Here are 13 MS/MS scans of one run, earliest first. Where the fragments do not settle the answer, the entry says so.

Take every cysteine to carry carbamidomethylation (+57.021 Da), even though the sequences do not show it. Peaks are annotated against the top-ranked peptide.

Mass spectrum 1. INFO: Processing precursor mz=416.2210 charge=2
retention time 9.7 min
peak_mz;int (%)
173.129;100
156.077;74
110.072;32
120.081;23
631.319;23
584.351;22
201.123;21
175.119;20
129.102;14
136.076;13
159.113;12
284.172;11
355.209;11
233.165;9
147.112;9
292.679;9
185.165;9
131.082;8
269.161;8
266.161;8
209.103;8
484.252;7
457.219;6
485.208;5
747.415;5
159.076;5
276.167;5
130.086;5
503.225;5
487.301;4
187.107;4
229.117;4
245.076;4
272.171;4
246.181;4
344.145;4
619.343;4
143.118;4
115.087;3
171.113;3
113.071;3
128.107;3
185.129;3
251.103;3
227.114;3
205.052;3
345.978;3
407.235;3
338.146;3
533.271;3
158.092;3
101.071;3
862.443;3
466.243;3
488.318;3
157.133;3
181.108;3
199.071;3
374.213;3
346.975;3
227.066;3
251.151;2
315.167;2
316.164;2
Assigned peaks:
mz,ion
110.07,imm. H
120.08,imm. F
129.10,y1-18
130.09,y1-17
147.11,y1
173.13,a2
181.11,int AH-28
201.12,b2
209.10,int AH
266.16,y2-18
284.17,y2
316.16,y5^2+
338.15,int EAH
355.21,y3
466.24,y4-18
484.25,y4
631.32,y5
Top candidate: SLFEAHK (0.90)
Further peaks fit a co-eluting peptide: ASVEDYPSKPR (3+, m/z 416.88): b2 159.08, y1 175.12, y2 272.17, y4 487.30, y5 584.35, y6 747.42, y7 862.44

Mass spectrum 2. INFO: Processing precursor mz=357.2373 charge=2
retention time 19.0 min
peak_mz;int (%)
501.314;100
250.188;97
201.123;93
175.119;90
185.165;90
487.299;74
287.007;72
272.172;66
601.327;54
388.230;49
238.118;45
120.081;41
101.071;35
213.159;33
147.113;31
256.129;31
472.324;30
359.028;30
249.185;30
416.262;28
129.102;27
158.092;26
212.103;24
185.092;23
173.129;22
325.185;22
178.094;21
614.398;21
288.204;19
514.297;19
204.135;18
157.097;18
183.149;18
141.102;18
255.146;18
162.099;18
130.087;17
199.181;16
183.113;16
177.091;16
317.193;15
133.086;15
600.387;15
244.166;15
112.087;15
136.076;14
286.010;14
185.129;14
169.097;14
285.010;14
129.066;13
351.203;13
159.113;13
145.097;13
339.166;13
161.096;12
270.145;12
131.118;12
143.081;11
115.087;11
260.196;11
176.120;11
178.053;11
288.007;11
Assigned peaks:
mz,ion
112.09,imm. R-17
158.09,y1-17
175.12,y1
185.17,a2
213.16,b2
317.19,y3
388.23,y4
501.31,y5
614.40,y6
Top candidate: VLLAAAR (0.85)

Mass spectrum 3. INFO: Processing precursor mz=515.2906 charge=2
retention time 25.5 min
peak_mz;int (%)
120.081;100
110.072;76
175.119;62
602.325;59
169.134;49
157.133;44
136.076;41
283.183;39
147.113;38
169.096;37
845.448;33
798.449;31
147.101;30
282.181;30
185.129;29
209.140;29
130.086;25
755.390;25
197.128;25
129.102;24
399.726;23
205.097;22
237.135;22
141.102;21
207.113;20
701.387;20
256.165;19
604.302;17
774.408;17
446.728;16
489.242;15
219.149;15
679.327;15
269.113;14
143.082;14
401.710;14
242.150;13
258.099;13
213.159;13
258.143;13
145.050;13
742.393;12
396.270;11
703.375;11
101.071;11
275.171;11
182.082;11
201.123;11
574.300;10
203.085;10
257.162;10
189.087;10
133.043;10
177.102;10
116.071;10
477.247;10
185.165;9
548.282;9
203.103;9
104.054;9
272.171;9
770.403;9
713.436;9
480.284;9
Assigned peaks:
mz,ion
101.07,imm. Q
157.13,a2
175.12,y1
185.13,b2
256.17,b3
257.16,y2-17
604.30,y5
703.38,y6
774.41,y7
845.45,y8
Top candidate: ALAAVQDSVR (0.70)

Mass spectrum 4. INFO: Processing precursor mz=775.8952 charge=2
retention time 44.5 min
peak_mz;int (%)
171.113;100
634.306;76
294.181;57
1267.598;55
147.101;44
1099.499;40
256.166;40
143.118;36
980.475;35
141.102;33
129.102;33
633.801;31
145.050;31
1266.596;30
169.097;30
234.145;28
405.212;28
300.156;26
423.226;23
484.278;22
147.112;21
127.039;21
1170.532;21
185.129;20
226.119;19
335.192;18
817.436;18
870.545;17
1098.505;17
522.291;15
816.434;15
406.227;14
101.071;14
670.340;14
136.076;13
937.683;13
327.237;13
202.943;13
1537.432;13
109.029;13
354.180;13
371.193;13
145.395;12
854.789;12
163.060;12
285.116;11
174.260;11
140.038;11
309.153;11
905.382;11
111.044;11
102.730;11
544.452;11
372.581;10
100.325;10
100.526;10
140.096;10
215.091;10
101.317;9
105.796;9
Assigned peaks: none
Top candidate: no confident match

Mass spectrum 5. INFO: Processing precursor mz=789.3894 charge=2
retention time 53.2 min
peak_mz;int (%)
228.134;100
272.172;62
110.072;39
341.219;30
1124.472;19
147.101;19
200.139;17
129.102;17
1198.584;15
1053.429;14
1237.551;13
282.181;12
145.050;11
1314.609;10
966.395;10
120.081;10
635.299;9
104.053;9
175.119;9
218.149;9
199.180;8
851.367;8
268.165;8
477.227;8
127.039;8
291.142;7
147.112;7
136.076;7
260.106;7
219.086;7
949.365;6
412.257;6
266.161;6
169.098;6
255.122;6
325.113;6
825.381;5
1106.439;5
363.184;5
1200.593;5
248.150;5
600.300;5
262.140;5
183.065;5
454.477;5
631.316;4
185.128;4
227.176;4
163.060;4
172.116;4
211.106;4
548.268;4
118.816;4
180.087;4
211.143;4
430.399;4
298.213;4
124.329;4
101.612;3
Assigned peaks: none
Top candidate: no confident match

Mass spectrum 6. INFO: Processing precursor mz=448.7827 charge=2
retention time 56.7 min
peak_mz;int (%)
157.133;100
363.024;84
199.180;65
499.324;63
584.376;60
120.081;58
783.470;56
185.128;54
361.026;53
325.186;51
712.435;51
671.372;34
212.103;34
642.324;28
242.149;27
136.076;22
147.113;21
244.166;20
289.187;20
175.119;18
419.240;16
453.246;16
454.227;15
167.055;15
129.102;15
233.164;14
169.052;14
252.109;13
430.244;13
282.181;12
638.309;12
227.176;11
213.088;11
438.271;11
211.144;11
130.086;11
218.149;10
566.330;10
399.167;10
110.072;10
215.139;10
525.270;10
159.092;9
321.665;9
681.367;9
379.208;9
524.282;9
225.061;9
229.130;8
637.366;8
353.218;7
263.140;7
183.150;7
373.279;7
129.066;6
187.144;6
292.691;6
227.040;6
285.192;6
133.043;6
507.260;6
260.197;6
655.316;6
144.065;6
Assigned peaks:
mz,ion
175.12,y1
242.15,b2
285.19,a3
292.69,y4^2+
584.38,y4
783.47,y6
Top candidate: LQAPRRR (0.50); alternatively LPARQRR (0.20)
The evidence is split between these peptides.

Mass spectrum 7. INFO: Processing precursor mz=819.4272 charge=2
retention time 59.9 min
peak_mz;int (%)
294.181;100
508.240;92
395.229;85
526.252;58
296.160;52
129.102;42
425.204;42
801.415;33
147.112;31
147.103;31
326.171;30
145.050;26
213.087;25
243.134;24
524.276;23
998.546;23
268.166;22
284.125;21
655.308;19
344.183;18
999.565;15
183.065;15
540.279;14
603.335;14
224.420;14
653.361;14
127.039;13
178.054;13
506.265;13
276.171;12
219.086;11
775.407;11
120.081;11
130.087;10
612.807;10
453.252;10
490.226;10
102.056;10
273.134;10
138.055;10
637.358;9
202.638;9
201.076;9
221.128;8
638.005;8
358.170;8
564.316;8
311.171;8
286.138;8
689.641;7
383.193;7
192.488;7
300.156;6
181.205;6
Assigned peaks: none
Top candidate: none found

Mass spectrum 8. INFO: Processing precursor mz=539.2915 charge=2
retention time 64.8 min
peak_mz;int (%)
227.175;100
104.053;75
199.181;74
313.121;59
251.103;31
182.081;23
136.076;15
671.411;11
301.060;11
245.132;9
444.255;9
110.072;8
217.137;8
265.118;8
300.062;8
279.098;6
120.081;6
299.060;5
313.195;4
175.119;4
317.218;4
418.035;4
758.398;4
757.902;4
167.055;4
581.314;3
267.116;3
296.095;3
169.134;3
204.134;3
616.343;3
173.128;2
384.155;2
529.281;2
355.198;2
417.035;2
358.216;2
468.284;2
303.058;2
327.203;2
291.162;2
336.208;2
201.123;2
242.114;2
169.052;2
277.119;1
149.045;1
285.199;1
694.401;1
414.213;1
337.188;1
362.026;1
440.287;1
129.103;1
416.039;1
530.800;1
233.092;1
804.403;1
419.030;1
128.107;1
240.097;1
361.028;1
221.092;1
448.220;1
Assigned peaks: none
Top candidate: unknown

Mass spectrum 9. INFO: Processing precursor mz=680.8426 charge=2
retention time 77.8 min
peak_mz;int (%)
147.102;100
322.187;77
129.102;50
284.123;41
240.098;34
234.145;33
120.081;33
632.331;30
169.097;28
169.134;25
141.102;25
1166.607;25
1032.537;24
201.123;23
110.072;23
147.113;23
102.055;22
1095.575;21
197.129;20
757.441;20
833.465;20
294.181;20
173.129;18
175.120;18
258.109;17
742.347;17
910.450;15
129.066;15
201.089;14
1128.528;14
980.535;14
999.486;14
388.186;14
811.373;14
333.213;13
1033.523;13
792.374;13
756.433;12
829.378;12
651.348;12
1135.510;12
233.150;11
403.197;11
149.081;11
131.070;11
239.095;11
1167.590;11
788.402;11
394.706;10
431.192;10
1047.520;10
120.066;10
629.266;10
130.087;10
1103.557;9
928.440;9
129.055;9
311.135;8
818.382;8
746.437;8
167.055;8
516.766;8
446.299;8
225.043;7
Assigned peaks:
mz,ion
102.06,a1
110.07,imm. H
120.08,imm. F
175.12,y1
240.10,b2-18
258.11,b2
311.14,b3-18
322.19,y2
394.71,y6^2+
516.77,y8^2+
651.35,y5
788.40,y6
811.37,b7
1032.54,y8
1103.56,y9
Top candidate: EQAPFHTIDFR (0.75)

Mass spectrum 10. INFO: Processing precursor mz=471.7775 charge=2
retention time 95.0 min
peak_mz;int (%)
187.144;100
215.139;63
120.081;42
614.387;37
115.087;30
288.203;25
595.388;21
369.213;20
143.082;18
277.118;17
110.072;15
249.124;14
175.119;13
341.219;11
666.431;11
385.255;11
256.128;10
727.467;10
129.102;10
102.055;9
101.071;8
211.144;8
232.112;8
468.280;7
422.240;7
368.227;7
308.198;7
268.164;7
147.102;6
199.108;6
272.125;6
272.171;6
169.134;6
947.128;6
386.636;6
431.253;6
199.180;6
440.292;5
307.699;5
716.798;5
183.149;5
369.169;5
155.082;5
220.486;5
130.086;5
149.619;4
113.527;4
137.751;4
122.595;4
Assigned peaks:
mz,ion
102.06,imm. E
120.08,imm. F
175.12,y1
249.12,a2
277.12,b2
288.20,y2
308.20,int PLP
368.23,y3-17
385.26,y3
595.39,y5
666.43,y6
Top candidate: FEAPLPLR (0.75)

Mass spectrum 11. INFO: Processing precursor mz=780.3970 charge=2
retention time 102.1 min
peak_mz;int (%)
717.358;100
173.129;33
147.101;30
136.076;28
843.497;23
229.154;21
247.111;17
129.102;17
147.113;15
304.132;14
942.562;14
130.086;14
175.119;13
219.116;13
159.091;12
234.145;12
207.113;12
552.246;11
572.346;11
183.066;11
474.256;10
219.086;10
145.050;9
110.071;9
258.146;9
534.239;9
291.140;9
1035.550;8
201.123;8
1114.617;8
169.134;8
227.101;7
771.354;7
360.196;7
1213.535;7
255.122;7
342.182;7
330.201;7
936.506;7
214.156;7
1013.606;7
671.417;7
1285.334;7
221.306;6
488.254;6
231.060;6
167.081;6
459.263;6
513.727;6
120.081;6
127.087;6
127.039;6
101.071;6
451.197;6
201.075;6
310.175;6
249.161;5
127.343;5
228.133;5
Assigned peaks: none
Top candidate: unidentified

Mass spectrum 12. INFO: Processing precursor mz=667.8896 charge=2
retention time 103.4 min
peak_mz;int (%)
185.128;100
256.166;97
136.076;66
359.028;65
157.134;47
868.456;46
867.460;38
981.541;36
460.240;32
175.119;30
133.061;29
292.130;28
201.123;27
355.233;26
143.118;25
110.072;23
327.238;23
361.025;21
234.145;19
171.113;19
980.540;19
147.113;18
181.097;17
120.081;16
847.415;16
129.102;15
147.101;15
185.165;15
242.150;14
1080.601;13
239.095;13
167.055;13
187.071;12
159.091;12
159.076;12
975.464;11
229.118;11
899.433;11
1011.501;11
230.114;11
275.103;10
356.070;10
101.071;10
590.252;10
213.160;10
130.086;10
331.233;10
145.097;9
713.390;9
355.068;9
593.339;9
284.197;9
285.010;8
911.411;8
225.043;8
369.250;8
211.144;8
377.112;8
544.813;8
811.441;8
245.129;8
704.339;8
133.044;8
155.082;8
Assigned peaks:
mz,ion
101.07,imm. Q
129.10,y1-18
130.09,y1-17
136.08,imm. Y
147.11,y1
157.13,a2
185.13,b2
256.17,b3
284.20,int LAV
327.24,a4
331.23,y3
355.23,b4
867.46,y8
980.54,y9
Top candidate: ALAVLGSTQYAIK (0.85)

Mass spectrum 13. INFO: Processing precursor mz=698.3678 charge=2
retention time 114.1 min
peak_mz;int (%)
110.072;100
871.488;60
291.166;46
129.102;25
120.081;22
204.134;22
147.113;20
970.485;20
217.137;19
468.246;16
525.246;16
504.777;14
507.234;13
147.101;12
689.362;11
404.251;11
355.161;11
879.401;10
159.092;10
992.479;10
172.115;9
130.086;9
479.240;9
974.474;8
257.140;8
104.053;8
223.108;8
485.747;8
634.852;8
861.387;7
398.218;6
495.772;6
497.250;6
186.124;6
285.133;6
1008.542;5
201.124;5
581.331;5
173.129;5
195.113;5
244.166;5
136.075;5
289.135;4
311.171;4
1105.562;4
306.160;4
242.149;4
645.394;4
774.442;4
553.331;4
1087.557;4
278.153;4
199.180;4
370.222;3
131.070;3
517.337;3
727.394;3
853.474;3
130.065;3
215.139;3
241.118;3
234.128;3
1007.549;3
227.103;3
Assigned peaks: none
Top candidate: unassigned

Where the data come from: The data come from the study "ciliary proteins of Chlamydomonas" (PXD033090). Species of origin: Chlamydomonas reinhardtii. Recorded for this sample: strain: 21gr (CC-1690, mt+); genotype: wild type; material: cilia. enzyme=trypsin. Data were collected with HCD fragmentation on Q Exactive HF.